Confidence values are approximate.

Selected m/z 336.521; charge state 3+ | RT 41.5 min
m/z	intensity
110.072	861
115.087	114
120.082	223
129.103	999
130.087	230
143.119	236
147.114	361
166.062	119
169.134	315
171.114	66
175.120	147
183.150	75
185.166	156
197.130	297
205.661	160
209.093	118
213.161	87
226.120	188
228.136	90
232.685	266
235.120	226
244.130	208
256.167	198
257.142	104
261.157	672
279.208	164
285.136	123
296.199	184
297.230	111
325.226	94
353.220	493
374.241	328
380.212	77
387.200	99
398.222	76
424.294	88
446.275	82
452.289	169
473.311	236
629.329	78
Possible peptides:
#1 PHFIHTQK (speculative)
#2 KGIYGDLNK (speculative)
Precursor neutral mass: 1006.541 Da
Peak labels for the leading candidate: 110.072 imm(H) | 120.082 imm(F) | 129.103 y1-18 | 130.087 y1-17 | 147.114 y1 | 235.120 b2 | 257.142 y4^2+ | 398.222 int(HFI)

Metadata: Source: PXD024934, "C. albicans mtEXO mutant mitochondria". Origin (species): Candida albicans. Sample details: material: isolated mitochondria; extract: FASP trypsin digest. The digest was prepared with trypsin. MS instrument: LTQ Orbitrap Elite | fragmentation: HCD.